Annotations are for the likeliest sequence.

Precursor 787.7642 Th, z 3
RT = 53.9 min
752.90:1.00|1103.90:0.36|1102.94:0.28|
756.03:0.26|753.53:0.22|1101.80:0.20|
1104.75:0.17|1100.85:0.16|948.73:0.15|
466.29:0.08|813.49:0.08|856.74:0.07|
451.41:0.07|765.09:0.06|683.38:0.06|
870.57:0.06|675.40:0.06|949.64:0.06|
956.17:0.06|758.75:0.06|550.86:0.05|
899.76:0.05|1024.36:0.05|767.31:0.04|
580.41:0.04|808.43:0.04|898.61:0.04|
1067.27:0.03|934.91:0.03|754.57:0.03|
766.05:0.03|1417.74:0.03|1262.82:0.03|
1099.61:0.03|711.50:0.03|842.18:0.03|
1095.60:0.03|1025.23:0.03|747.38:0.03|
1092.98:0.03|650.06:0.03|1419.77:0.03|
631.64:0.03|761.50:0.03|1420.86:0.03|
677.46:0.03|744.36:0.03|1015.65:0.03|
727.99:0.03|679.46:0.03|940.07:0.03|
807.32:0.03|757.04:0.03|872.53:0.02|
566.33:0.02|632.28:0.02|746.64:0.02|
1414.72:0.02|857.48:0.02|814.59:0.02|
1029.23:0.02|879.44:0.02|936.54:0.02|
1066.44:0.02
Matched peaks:
  451.41 y1
  1262.82 y9
  842.18 y13^2+
  948.73 y15^2+
  679.46 b3
  808.43 b4
  936.54 b6
  1099.61 b7
  956.17 b15^2+
Leading candidate: (tmtpro)-C(cam)TIEAGYPGVLSSRDK(tmtpro) [90%]
PTMs: a TMTpro tag on the N-terminus, carbamidomethylation on C1 and a TMTpro tag on K16
Molecular formula: C90[13C]14H171N23[15N]4O32S
Matched intensity: 9%
Cleavages seen: 6 of 15
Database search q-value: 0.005
Measured neutral mass: 2360.271 Da

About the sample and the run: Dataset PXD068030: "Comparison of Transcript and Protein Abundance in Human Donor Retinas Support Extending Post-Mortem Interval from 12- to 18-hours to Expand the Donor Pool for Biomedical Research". Sample source (organism): Homo sapiens. Sample conditions: material: retina (macular punch inferior to fovea); mixed in multiplex: post-mortem interval 12 h and 18 h, 7 donors; fraction: high pH fraction 27% acetonitrile. Proteins were cut into peptides with trypsin. MS/MS on Orbitrap Eclipse, fragmentation by CID. The fragment scans are low resolution (about ±0.5 m/z).